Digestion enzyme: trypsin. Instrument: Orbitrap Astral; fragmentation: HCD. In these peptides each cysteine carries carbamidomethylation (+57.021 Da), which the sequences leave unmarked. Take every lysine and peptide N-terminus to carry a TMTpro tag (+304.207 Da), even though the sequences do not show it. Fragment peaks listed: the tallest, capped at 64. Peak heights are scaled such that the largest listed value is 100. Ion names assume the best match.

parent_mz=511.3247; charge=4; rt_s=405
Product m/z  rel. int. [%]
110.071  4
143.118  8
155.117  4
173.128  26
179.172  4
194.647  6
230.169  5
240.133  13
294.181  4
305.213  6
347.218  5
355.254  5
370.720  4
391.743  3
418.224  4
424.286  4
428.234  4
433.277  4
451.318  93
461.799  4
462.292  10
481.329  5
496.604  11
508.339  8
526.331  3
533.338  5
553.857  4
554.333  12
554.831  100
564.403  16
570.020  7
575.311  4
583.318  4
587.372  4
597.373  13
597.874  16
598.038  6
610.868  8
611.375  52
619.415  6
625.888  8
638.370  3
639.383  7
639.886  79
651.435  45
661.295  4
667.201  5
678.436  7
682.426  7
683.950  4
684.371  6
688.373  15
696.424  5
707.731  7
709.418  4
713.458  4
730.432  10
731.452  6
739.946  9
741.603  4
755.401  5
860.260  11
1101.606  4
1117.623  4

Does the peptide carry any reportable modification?
No, none.

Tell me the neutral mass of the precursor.
That works out to 2041.270 Da: (m/z − 1.00728) × 4.

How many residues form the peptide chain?
It has 12 residues.

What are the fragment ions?
451.318 -> y1; 564.403 -> y2; 651.435 -> y3; 462.292 -> b3++; 554.831 -> b6++; 611.375 -> b7++; 639.886 -> b8++; 696.424 -> b9++; 739.946 -> b10++; 305.213 -> tag ion

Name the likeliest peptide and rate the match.
KADAGGLGISIK
Assignment confidence: confident, 99%

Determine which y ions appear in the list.
y1, y2 and y3.

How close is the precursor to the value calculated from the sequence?
The theoretical value, m/z 511.3252, yields a relative error of -1.0 ppm.

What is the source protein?
Alpha-1-syntrophin (SNTA1, Q13424), residues 92 to 103.